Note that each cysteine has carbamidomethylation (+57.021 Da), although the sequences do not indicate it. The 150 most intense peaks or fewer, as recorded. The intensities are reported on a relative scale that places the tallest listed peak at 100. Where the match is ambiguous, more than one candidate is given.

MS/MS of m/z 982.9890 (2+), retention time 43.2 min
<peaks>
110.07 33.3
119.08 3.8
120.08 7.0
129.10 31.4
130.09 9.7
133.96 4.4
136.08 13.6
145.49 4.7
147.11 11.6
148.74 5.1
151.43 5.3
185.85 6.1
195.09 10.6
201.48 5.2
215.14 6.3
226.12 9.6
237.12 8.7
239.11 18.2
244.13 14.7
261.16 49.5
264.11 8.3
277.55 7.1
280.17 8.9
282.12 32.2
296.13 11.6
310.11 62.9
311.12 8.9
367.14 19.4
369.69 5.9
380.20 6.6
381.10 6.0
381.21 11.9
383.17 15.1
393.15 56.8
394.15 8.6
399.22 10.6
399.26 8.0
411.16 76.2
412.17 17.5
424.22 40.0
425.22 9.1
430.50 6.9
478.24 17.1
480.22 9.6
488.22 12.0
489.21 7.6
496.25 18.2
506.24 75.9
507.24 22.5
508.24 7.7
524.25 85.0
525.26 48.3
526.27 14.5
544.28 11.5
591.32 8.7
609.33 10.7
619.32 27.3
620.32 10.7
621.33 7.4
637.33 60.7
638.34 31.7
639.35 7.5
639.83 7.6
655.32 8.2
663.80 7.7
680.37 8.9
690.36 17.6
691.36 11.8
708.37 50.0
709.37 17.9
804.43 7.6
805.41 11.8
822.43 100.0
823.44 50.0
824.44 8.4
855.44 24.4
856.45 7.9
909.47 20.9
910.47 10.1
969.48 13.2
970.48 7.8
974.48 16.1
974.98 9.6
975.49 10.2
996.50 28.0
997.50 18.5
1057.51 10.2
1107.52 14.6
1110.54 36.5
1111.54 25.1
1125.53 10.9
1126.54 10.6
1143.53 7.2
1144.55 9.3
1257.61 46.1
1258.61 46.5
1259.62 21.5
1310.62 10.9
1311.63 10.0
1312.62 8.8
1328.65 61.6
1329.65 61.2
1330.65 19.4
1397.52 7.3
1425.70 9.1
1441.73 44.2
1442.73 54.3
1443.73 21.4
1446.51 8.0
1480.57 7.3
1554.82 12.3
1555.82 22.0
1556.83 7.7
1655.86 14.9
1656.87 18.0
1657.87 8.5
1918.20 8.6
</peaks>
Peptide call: N(deam)GHTLLAFNSSPSLTYNK
Certainty: 98%
Other contenders: n/a
Mods: deamidation on N1; Formula: C87H133N23O29; Theoretical neutral mass: 1963.9640 Da; Backbone bonds with an ion: 13 of 17; Residues whose order the peaks leave open: N1-H3, P12-L14
Fragment annotation: immonium H (110.07) | immonium F (120.08) | y1-H2O (129.10) | y1-NH3 (130.09) | immonium Y (136.08) | y1 (147.11) | internal GH (195.09) | internal TL (215.14) | internal HT (239.11) | y2-NH3 (244.13) | y2 (261.16) | a3 (282.12) | internal GHT (296.13) | b3 (310.11) | b3 isotope (311.12) | a4 (383.17) | b4-H2O (393.15) | b4-H2O isotope (394.15) | internal PSLT (399.22) | b4 (411.16) | b4 isotope (412.17) | y3 (424.22) | y3 isotope (425.22) | a5 (496.25) | b5-H2O (506.24) | b5-H2O isotope (507.24) | b5-H2O 2nd isotope (508.24) | b5 (524.25) | y4 (525.26) | y4 isotope (526.27) | a6 (609.33) | b6-H2O (619.32) | b6-H2O isotope (620.32) | b6 (637.33) | b13-H2O^2 (655.32) | a7 (680.37) | b7-H2O (690.36) | b7-H2O isotope (691.36) | b7 (708.37) | b7 isotope (709.37) | y7-NH3 (805.41) | y7 (822.43) | y7 isotope (823.44) | y7 2nd isotope (824.44) | b8 (855.44) | b8 isotope (856.45) | y8 (909.47) | y8 isotope (910.47) | b9 (969.48) | b9 isotope (970.48) | prec-NH3^2 (974.48) | prec-NH3^2 isotope (974.98) | prec-NH3^2 2nd isotope (975.49) | y9 (996.50) | y9 isotope (997.50) | y10 (1110.54) | y10 isotope (1111.54) | b11-H2O (1125.53) | b11-H2O isotope (1126.54) | b11 (1143.53) | b11 isotope (1144.55) | y11 (1257.61) | y11 isotope (1258.61) | y11 2nd isotope (1259.62) | y12 (1328.65) | y12 isotope (1329.65) | y12 2nd isotope (1330.65) | y13 (1441.73) | y13 isotope (1442.73) | y13 2nd isotope (1443.73) | y14 (1554.82) | y14 isotope (1555.82) | y14 2nd isotope (1556.83) | y15 (1655.86) | y15 isotope (1656.87) | y15 2nd isotope (1657.87)

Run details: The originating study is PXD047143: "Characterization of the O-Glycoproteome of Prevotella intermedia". The specimen is from Prevotella intermedia ATCC 25611 = DSM 20706. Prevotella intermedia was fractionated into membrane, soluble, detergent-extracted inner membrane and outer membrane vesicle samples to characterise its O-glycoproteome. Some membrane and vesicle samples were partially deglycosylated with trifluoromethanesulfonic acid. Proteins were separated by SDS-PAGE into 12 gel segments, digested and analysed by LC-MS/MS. Conditions of this sample: strain: ATCC 25611. Protein cleavage by trypsin. The instrument used was Orbitrap Fusion Lumos.